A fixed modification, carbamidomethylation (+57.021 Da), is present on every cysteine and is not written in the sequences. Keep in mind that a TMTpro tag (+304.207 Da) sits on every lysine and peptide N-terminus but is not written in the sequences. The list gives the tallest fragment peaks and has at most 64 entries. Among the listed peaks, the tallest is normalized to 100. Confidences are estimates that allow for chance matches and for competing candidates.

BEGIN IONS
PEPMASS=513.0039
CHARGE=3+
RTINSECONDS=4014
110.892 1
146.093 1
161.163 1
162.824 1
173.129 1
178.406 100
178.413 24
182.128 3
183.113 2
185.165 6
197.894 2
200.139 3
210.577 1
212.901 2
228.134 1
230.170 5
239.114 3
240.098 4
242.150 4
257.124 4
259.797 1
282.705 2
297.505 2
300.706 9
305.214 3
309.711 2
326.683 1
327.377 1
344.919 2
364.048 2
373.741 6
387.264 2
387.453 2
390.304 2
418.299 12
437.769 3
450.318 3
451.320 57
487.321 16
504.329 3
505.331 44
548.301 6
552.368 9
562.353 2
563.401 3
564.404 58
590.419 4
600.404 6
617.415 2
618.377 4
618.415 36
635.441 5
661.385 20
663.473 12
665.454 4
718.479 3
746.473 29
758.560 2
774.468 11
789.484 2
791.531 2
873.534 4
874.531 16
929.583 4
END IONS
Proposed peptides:
  LSLQQVIK [0.99]
Modified residues: only the fixed ones
Formula: C58[13C]14H127N13[15N]4O18
Theoretical neutral mass: 1535.9896 Da
Mass error: +0.2 ppm
Intensity explained: 53%
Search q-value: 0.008
Protein: Centrosome-associated protein CEP250 (CEP250, Q9BV73)
Species: Homo sapiens
Observed mass: 1535.990 Da
Order not shown by the fragments: none
What each peak is: internal-QV-CO 200.14; internal-QV 228.13; internal-LQ 242.15; internal-QQ 257.12; y2^2 282.71; tag ion 305.21; a1 390.30; b1 418.30; y1 451.32; b2-H2O 487.32; b2 505.33; y2 564.40; a3 590.42; b3-H2O 600.40; b3 618.42; y3 663.47; a4 718.48; b4 746.47; y4 791.53; b5 874.53

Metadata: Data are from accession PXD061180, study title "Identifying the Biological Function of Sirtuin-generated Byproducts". The sample was prepared from Homo sapiens. The sample: strain: HCT116; material: cell lysate; extract: soluble fraction after 48-58 °C heat gradient; multiplexed treatments: water control, O-acetyl-ADP-ribose, ADP-ribose, nicotinamide, NAD, AMP (1 mM each). Proteins were subjected to digestion with trypsin. Run on Orbitrap Fusion Lumos, fragmented with HCD.